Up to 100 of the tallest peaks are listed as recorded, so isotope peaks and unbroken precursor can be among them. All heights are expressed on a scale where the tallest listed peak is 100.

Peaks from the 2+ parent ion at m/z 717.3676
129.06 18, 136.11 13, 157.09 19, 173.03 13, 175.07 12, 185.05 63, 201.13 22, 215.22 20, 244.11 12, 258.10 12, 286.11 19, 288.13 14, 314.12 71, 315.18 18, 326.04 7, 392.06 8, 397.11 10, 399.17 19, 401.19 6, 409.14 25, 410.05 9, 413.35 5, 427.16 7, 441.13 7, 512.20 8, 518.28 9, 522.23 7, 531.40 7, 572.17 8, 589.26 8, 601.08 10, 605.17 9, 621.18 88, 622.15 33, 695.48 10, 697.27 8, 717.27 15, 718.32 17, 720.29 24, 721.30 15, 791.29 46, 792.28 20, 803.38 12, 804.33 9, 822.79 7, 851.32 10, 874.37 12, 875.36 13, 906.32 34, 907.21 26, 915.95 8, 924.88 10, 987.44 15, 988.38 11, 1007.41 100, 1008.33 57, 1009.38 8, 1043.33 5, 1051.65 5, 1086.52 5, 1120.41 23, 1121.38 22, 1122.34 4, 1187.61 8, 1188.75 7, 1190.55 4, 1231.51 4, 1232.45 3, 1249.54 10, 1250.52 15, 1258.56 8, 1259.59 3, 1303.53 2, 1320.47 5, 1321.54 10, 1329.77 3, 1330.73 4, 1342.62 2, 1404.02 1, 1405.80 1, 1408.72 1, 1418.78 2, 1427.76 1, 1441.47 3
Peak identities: y1 +R (175.07) | y5 (621.18) | y6 +V (720.29) | y7 +A (791.29) | y8 +D (906.32) | y9 +T (1007.41) | y10 +I (1120.41) | y11 +E (1249.54) | y12 +A (1320.47) | b2 +IA (185.05) | b3 +E (314.12) | b4 +I (427.16) | b12 (1259.59) | y2-H2O (244.11) | y3-NH3 (392.06) | y12-NH3 (1303.53) | b7-NH3 (697.27) | a2 (157.09) | a3 (286.11) | a4 (399.17) | y3 or b4-H2O (409.14) | y5 13C (622.15) | y7 13C (792.28) | y9 13C (1008.33)
Rank 1: IAEITDAVPDFSR
Estimated probability: 0.99
Competing matches: -
Modified residues: none
Calculated mass: 1432.7198 Da
Mass error: +0.6 ppm
Matched intensity: 56%
Protein match: Uncharacterized protein (fam98a.L, A0A974C7N3)
Position in protein: 218-230
Taxon: Xenopus laevis
Order taken from the database: P9-S12

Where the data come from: Source species: Xenopus laevis. Recorded for this sample: material: egg extract; extract: biotinylated H3.3 N-terminal tail peptide pull-down, streptavidin beads. The peptides come from proteins digested with trypsin. Instrument and fragmentation method: Orbitrap Fusion, HCD. Fragment masses are of low resolution, good to about 0.5 m/z.